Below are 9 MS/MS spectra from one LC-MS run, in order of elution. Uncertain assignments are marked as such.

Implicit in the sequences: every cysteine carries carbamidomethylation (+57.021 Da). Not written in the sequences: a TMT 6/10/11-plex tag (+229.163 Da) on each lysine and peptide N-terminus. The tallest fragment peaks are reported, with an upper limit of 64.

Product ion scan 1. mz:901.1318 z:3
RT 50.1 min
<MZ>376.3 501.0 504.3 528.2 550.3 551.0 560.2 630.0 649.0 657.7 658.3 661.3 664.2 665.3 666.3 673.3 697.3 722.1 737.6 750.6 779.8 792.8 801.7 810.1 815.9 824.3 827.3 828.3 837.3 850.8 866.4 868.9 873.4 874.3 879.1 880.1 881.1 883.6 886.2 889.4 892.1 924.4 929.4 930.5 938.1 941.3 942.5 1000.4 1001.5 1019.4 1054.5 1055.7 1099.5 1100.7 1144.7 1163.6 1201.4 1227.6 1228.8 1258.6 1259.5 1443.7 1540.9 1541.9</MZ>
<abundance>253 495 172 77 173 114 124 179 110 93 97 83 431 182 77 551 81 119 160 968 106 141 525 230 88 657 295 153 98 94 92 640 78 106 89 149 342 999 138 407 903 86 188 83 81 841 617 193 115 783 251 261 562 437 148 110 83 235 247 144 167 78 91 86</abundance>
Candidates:
1) SDQLQQAVQSQGFINYCQK isolated at M+1 [possible, 45%]
2) SDQLQQAVQ[Deamidated]SQGFINYCQK [unlikely, 15%]
3) SDQLQQAVQSQ[Deamidated]GFINYCQK [unlikely, 10%]
4) SDQLQQ[Deamidated]AVQSQGFINYCQK [unlikely, 10%]
Annotation, assuming the first:
376.3	y1 +K
504.3	y2 +Q
664.2	y3 +C
827.3	y4 +Y
941.3	y5 +N
1054.5	y6 +I
528.2	y6++
1201.4	y7 +F
1258.6	y8 +G
630.0	y8++
737.6	y10++ +SQ
801.7	y11++ +Q
850.8	y12++ +V
560.2	b3 +SDQ
673.3	b4 +L
929.4	b6 +QQ
1000.4	b7 +A
550.3	b8++ +V
1227.6	b9 +Q
658.3	b10++ +S
722.1	b11++ +Q
750.6	b12++ +G
824.3	b13++ +F
1019.4	b16++ +INY
924.4	y5-NH3
1099.5	b8 or b17++
665.3	y3 isotope
828.3	y4 isotope
930.5	b6 isotope
942.5	y5 isotope
1001.5	b7 isotope

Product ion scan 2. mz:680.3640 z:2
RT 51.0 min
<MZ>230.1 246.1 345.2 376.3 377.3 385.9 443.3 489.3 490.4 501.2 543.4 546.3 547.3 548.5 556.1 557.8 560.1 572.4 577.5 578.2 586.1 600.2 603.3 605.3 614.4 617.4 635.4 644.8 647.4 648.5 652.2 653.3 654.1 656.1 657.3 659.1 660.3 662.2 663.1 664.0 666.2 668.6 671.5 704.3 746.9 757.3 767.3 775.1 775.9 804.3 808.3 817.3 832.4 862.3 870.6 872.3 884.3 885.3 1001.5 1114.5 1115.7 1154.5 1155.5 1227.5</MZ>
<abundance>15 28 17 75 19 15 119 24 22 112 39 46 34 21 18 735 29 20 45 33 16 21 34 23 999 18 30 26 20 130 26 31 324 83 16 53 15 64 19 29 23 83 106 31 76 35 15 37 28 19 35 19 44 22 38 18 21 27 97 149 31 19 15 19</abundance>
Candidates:
1) DPTLTDELLN [probable, 90%]
Modified residues: only the fixed ones; Theoretical neutral mass: 1358.7132 Da; Cleavage: one end was not made by the enzyme
Annotation:
246.1	y2 +LN
603.3	y5 +DEL
704.3	y6 +T
543.4	b3 +DPT
656.1	b4 +L
757.3	b5 +T
1001.5	b7 +DE
1114.5	b8 +L
671.5	parent-H2O++
657.3	b4 isotope
1115.7	b8 isotope

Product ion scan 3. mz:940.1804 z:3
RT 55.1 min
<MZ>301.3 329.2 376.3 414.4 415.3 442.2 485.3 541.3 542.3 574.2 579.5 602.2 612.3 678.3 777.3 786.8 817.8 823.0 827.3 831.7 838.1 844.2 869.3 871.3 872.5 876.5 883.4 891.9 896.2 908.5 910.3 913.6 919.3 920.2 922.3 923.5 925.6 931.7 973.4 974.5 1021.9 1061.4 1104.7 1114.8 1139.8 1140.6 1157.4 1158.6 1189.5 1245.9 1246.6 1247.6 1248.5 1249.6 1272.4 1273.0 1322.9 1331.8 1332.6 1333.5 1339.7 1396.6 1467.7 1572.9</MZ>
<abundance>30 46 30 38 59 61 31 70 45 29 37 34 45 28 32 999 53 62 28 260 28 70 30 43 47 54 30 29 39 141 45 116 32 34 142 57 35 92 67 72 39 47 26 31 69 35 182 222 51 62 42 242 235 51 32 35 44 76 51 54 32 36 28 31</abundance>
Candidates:
1) VLVATCTSAN[Deamidated]GKPPSVVSWETR [probable, 95%]
Modified residues: deamidation on N10; Theoretical neutral mass: 2817.5101 Da
Annotation:
678.3	y5
777.3	y6 +V
876.5	y7 +V
1157.4	y10 +PPS
786.8	y12++ +GK
973.4	y16++
329.2	b1 +V
442.2	b2 +L
541.3	b3 +V
612.3	b4 +A
974.5	b7 +TCT
1247.6	b10 +SAN[Deamidated]
831.7	b12++ +GK
1322.9	b21++
574.2	y4-NH3
1248.5	b10 isotope

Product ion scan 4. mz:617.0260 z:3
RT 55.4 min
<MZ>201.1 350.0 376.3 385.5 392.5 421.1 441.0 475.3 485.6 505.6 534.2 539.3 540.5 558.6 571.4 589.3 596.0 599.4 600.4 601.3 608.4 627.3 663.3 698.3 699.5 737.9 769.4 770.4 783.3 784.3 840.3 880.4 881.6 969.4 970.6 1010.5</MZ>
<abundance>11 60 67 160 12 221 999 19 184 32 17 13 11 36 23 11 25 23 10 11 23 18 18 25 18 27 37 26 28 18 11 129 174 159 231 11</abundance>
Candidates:
1) ALAAAAAAEPPFYK [confident, 99%]
Modified residues: only the fixed ones; Theoretical neutral mass: 1848.0551 Da; Cleavage: one end was not made by the enzyme
Annotation:
539.3	y2 +YK
783.3	y4 +PF
880.4	y5 +P
441.0	y5++
505.6	y6++ +E
627.3	b5
698.3	b6 +A
769.4	b7 +A
385.5	b7++
421.1	b8++ +A
969.4	b9 +E
485.6	b9++
784.3	y4 isotope

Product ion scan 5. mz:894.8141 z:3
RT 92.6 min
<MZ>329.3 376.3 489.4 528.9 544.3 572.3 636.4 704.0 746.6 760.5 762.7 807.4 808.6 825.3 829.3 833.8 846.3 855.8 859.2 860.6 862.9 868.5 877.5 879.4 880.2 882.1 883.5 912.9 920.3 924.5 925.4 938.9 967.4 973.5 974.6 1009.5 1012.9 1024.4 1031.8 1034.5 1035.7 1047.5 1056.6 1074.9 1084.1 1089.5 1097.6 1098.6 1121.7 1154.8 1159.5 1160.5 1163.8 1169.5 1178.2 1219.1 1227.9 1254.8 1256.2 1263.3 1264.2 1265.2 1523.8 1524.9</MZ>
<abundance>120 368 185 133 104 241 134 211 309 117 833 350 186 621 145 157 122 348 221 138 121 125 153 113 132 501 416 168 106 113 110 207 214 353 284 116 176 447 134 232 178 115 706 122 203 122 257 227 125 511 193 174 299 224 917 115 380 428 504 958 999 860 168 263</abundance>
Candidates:
1) VNESSLNWPQLENIGNFIK and a sodium ion in place of a proton (+21.982 Da), position not fixed by the fragments [probable, 90%]
Annotation:
376.3	y1 +K
489.4	y2 +I
636.4	y3 +F
807.4	y5 +GN
1034.5	y7 +NI
1523.8	y11
762.7	y11++
855.8	y12++ +W
912.9	y13++ +N
1012.9	y15++ +SL
329.3	b1 +V
572.3	b3 +NE
973.5	b7
1159.5	b8 +W
825.3	b12++
882.1	b13++ +N
938.9	b14++ +I
967.4	b15++ +G
1024.4	b16++ +N
1097.6	b17++ +F
544.3	a3
808.6	y5 isotope
1035.7	y7 isotope
1160.5	b8 isotope

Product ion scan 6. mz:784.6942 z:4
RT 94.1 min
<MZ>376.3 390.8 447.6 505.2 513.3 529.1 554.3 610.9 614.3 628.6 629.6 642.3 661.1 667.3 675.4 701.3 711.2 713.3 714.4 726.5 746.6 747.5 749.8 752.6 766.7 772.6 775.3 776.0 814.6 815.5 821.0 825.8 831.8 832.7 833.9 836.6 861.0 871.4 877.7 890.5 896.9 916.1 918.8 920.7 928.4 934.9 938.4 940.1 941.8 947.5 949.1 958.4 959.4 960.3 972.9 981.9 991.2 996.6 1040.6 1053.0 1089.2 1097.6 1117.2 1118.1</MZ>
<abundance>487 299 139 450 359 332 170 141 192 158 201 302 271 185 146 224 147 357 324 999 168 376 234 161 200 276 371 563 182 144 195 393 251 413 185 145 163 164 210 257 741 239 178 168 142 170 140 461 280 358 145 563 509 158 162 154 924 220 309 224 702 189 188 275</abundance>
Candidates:
1) IGEIATGSPVSTELGHVLIEISSTHK isolated at M+2 [confident, 99%]
Modified residues: only the fixed ones; Theoretical neutral mass: 3132.7436 Da
Annotation:
376.3	y1 +K
513.3	y2 +H
614.3	y3 +T
701.3	y4 +S
831.8	y13++
896.9	y14++ +E
947.5	y15++ +T
529.1	b3 +IGE
642.3	b4 +I
713.3	b5 +A
814.6	b6 +T
871.4	b7 +G
958.4	b8 +S
1053.0	b19++
1117.2	b20++ +E

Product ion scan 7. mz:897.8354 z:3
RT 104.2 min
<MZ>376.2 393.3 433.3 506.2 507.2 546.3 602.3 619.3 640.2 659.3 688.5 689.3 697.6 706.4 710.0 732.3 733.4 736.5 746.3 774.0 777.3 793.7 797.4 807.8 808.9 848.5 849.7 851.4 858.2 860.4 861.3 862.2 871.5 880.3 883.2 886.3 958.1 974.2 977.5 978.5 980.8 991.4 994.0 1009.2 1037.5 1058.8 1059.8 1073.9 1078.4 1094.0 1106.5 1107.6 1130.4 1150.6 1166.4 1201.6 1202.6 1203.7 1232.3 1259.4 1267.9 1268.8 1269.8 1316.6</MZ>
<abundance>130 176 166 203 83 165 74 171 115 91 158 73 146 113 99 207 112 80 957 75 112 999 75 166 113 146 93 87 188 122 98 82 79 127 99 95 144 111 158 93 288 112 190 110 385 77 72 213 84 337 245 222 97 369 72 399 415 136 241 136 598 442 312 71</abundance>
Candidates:
1) YLLSAAEEIRDPLMQWLGK [confident, 99%]
Modified residues: only the fixed ones; Theoretical neutral mass: 2690.4871 Da; Cleavage: one end was not made by the enzyme
Annotation:
376.2	y1 +K
433.3	y2 +G
546.3	y3 +L
732.3	y4 +W
860.4	y5 +Q
991.4	y6 +M
1201.6	y8 +PL
1316.6	y9 +D
659.3	y9++
793.7	y11++ +IR
858.2	y12++ +E
958.1	y14++ +AE
994.0	y15++ +A
1037.5	y16++ +S
1094.0	y17++ +L
1150.6	y18++ +L
393.3	b1 +Y
506.2	b2 +L
619.3	b3 +L
706.4	b4 +S
777.3	b5 +A
848.5	b6 +A
977.5	b7 +E
1106.5	b8 +E
688.5	b10++ +IR
746.3	b11++ +D
851.4	b13++ +PL
507.2	b2 isotope
733.4	y4 isotope
978.5	b7 isotope

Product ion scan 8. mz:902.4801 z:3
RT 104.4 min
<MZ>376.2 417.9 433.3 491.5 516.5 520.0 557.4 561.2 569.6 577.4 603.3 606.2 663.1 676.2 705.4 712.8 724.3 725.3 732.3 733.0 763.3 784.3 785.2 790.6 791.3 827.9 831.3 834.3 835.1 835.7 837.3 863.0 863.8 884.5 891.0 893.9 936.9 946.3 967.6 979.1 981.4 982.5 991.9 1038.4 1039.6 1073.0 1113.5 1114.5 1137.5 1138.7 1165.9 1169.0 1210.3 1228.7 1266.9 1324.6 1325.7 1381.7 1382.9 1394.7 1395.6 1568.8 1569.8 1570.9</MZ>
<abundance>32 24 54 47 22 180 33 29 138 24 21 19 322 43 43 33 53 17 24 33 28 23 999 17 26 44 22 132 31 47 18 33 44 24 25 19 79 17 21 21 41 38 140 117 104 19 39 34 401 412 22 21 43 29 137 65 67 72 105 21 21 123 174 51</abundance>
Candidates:
1) YVNVEFGVPFPNPANDLSDLLR [confident, 99%]
Modified residues: only the fixed ones; Theoretical neutral mass: 2704.4064 Da; Cleavage: one end was not made by the enzyme
Annotation:
603.3	y5
831.3	y7 +DL
1113.5	y10 +PAN
557.4	y10++
1324.6	y12 +PN
663.1	y12++
1568.8	y14 +PF
785.2	y14++
863.0	y16++ +GV
705.4	b4
981.4	b6 +EF
1038.4	b7 +G
520.0	b7++
1137.5	b8 +V
569.6	b8++
1381.7	b10 +PF
991.9	y18-H2O++
834.3	b5 or y15++
1114.5	y10 isotope
1325.7	y12 isotope

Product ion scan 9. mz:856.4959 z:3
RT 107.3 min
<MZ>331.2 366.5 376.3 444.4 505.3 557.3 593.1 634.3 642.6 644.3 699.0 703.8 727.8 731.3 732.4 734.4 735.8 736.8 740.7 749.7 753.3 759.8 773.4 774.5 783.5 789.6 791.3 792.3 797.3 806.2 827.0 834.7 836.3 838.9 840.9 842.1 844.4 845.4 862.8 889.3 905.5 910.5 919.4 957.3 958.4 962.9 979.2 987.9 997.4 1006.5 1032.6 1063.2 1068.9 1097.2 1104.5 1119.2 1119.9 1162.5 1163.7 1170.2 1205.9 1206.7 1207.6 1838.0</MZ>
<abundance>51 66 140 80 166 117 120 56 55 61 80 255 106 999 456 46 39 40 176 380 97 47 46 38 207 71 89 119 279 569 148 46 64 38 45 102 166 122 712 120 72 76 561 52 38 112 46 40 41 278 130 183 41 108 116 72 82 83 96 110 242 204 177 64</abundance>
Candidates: not identified

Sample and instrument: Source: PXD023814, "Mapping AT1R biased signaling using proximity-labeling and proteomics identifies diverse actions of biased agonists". Taxon: Homo sapiens. Recorded for this sample: material: cells (streptavidin-enriched proximity-labeled proteins); genotype: doxycycline-inducible AT1R-APEX overexpression; extract: biotin-streptavidin enrichment; method: TMT multiplexed labeling, Orbitrap. For digestion, trypsin was used. Fragmentation was carried out by CID. Fragments were measured at unit resolution, so match them within 0.5 m/z.